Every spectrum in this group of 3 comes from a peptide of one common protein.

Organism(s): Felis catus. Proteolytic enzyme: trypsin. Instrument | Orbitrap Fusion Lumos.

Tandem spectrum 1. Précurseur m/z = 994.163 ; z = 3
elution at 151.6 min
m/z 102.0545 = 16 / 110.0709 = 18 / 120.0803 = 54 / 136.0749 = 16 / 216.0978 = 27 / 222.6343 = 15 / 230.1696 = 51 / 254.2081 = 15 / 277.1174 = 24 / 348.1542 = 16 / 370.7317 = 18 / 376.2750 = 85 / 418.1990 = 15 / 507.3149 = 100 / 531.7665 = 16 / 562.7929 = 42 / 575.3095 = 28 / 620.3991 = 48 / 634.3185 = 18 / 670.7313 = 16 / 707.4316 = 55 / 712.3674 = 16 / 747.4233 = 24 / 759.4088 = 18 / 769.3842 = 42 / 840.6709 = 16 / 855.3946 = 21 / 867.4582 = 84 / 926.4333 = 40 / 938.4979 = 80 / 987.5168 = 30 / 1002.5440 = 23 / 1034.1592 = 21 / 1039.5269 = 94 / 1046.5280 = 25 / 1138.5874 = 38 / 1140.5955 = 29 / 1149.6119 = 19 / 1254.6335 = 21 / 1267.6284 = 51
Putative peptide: FEALAAHDALVELSGAMNTTAC(cam)SLMK(tmt)
Chance of being right: 99%
Fragment annotation:
- y1 +K(tmt), 376.2750
- y2 +M, 507.3149
- y3 +L, 620.3991
- y4 +S, 707.4316
- y5 +C(cam), 867.4582
- y6 +A, 938.4979
- y8 +TT, 1140.5955
- y9 +N, 1254.6335
- b2 +FE, 277.1174
- b3 +A, 348.1542
- b8, 855.3946
- b9 +A, 926.4333
- b10 +L, 1039.5269
- b11 +V, 1138.5874
- b12 +E, 1267.6284
- b12 2+, 634.3185
- int(NT), 216.0978
- immonium E, 102.0545
- immonium H, 110.0709
- immonium F, 120.0803
- tag ion, 230.1696

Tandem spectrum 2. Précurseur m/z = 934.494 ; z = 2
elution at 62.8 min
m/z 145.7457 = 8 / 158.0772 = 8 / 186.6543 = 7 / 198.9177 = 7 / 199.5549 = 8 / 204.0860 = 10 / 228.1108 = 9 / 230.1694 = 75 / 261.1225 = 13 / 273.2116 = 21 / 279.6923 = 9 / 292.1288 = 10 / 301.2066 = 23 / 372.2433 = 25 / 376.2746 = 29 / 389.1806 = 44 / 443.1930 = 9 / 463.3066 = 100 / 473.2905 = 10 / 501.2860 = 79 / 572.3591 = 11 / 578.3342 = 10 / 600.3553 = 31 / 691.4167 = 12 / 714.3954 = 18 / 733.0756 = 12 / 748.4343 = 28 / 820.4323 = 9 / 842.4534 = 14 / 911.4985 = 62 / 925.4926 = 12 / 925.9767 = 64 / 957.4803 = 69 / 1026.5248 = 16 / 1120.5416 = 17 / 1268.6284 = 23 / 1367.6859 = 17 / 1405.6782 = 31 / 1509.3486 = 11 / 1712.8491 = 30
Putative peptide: (tmt)-AAEVNQDYGLDSK(tmt)
Chance of being right: 99%
Fragment annotation:
- y1 +K(tmt), 376.2746
- y2 +S, 463.3066
- y3 +D, 578.3342
- y4 +L, 691.4167
- y5 +G, 748.4343
- y6 +Y, 911.4985
- y7 +D, 1026.5248
- y9 +NQ, 1268.6284
- y10 +V, 1367.6859
- b1 +(tmt)-A, 301.2066
- b2 +A, 372.2433
- b3 +E, 501.2860
- b4 +V, 600.3553
- b5 +N, 714.3954
- b6 +Q, 842.4534
- b7 +D, 957.4803
- b8 +Y, 1120.5416
- b11 +GLD, 1405.6782
- a1, 273.2116
- a3, 473.2905
- a4, 572.3591
- precursor-H2O 2+, 925.4926
- precursor-NH3 2+, 925.9767
- tag ion, 230.1694

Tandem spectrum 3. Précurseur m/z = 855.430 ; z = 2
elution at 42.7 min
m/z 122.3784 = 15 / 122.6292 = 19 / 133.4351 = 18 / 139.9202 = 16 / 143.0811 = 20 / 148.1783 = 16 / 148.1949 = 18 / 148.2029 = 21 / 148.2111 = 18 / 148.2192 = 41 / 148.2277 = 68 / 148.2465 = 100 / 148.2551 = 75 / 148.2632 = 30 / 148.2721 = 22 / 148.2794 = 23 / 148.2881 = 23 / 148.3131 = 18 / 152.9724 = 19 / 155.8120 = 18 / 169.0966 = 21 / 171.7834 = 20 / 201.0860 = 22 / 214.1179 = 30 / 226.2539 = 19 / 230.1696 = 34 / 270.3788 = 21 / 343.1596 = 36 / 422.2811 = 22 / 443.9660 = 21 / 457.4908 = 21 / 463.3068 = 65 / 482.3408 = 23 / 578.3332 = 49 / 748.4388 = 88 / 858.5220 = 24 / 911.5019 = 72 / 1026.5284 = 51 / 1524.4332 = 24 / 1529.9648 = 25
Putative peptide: AAAEVNQDYGLDSK(tmt)
Chance of being right: 99%
Fragment annotation:
- y2 +SK(tmt), 463.3068
- y3 +D, 578.3332
- y5 +GL, 748.4388
- y6 +Y, 911.5019
- y7 +D, 1026.5284
- b2 +AA, 143.0811
- b3 +A, 214.1179
- b4 +E, 343.1596
- tag ion, 230.1696

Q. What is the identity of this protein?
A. Fumarate hydratase, mitochondrial (FH, A0ABI7WHS5).

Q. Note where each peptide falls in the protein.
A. AAAEVNQDYGLDSK (124-137), AAEVNQDYGLDSK (125-137), FEALAAHDALVELSGAMNTTACSLMK (334-359).

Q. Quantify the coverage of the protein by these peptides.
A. The covered part amounts to 40 of 532 residues (8%).